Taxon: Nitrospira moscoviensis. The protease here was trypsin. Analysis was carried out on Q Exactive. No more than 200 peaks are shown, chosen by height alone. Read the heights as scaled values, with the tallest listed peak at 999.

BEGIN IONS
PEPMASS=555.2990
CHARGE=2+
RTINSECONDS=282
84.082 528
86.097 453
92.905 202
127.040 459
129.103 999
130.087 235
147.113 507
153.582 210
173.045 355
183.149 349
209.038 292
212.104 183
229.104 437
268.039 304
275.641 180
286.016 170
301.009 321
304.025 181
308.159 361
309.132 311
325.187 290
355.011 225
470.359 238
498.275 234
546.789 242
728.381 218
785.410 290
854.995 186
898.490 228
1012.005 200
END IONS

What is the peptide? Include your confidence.
NPLGNHMAKK
Assignment confidence: 0.99

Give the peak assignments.
* 129.103 = y1-H2O
* 84.082 = imm K-NH3
* 147.113 = y1
* 86.097 = imm L/I
* 308.159 = b3-NH3
* 309.132 = internal GNH
* 785.410 = y7
* 325.187 = b3
* 546.789 = precursor-NH3 2+
* 130.087 = y1-NH3
* 498.275 = y9 2+
* 898.490 = y8
* 728.381 = y6
* 212.104 = b2

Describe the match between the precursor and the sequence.
That is an error of +2.1 ppm, since the calculated m/z is 555.2979.

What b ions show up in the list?
b2 and b3.

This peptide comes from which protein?
Large ribosomal subunit protein uL13 (rplM, A0A0K2GC42), residues 112 to 121.

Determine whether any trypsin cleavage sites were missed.
n = 1; after K9.